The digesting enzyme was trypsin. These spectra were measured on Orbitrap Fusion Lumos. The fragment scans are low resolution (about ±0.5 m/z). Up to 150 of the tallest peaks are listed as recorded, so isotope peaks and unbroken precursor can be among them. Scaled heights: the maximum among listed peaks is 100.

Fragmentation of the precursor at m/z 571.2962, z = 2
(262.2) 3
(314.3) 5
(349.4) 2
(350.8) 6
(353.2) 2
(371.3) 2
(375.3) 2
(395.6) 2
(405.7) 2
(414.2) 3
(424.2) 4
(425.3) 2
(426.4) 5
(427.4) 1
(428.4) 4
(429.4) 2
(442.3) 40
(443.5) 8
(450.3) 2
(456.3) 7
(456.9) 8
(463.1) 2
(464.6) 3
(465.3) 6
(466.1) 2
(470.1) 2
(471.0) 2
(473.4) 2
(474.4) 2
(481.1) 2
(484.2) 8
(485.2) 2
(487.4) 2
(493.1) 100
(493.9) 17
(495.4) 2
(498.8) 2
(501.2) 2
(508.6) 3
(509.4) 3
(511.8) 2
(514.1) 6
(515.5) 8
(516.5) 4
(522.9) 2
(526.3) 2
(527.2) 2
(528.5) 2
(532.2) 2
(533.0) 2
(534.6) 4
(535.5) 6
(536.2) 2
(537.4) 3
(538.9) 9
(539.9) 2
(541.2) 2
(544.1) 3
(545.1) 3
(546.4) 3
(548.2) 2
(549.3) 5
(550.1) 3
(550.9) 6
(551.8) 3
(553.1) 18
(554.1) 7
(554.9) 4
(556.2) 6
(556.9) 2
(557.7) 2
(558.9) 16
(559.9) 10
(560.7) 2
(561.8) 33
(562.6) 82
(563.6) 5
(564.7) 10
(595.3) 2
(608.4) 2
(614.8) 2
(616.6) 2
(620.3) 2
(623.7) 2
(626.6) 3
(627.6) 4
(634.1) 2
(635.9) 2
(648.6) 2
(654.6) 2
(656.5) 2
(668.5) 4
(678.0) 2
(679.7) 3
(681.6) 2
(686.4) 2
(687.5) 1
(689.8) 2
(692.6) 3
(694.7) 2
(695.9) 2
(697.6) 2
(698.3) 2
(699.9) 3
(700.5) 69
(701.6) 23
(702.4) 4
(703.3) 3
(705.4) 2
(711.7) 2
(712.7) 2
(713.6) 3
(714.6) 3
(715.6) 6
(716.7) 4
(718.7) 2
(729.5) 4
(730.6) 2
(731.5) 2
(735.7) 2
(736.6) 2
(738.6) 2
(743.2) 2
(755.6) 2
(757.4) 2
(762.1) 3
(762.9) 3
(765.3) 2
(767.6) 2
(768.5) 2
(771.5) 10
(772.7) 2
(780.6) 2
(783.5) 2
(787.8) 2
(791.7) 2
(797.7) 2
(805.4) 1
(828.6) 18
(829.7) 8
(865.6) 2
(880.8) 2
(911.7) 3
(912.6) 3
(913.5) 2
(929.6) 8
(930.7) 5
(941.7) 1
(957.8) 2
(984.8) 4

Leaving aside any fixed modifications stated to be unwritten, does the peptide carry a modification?
The answer is no.

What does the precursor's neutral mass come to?
1140.578 Da, from (m/z − 1.00728) × 2.

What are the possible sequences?
- DPTGAPEVLSR	high, 99%

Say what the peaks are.
262.2 → y2
474.4 → y4
700.5 → y6
771.5 → y7
828.6 → y8
929.6 → y9
314.3 → b3
442.3 → b5
424.2 → b5-H2O
562.6 → precursor-H2O++
443.5 → b5 13C
701.6 → y6 13C
829.7 → y8 13C
930.7 → y9 13C

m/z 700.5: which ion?
Ion: y6. m/z: 700.5. Corresponds to the last 6 residues (PEVLSR), charge 1+.

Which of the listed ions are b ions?
b3 and b5.

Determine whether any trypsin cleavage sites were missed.
Zero.

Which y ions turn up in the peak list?
y2, y4, y6, y7, y8 and y9.